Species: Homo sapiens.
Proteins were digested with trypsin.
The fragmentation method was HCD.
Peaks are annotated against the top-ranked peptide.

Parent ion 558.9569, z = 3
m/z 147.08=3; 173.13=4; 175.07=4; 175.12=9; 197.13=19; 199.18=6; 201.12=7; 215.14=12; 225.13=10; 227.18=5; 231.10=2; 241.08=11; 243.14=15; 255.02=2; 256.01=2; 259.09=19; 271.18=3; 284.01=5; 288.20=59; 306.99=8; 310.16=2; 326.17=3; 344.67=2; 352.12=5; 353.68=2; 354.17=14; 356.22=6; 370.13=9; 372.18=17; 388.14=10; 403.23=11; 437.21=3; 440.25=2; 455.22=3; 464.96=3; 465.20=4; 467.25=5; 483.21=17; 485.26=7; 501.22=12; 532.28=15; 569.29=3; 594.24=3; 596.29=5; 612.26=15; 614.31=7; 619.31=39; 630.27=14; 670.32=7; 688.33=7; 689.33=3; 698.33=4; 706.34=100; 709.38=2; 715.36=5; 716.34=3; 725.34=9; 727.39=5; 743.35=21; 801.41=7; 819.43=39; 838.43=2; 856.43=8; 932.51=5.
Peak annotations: {"y1 +R": 175.12, "y2 +L": 288.20, "y3 +D": 403.23, "y4 +E": 532.28, "y5 +S": 619.31, "y5^2": 310.16, "y6 +S": 706.34, "y6^2": 353.68, "y7 +L": 819.43, "y8 +L": 932.51, "b2 +EL": 243.14, "b3 +E": 372.18, "b4 +E": 501.22, "b5 +E": 630.27, "b6 +L": 743.35, "b7 +L": 856.43, "y2-NH3": 271.18, "y6-H2O": 688.33, "y6-H2O^2": 344.67, "y7-H2O": 801.41, "b2-H2O": 225.13, "b3-H2O": 354.17, "b4-H2O": 483.21, "b5-H2O": 612.26, "b6-H2O": 725.34, "b7-H2O": 838.43, "a2": 215.14, "a6": 715.36, "int SS-CO": 147.08, "int LS-CO": 173.13, "int SS": 175.07, "int LL-CO": 199.18, "int LS": 201.12, "int LL": 227.18, "int EE-CO": 231.10, "int EE-H2O": 241.08, "int EE": 259.09, "int ELL": 356.22, "int EEE-H2O": 370.13, "int EEE": 388.14, "int EELL": 485.26}
Likeliest peptide: ELEEELLLSSEDLR (confidence 99%)
Mods: none; Bond coverage: 12 of 13; Protein: Breast cancer anti-estrogen resistance protein 3 (BCAR3, O75815); Residues: 137-150; Organism: Homo sapiens; Neutral mass: 1673.849 Da; Order not shown by the fragments: E1-L2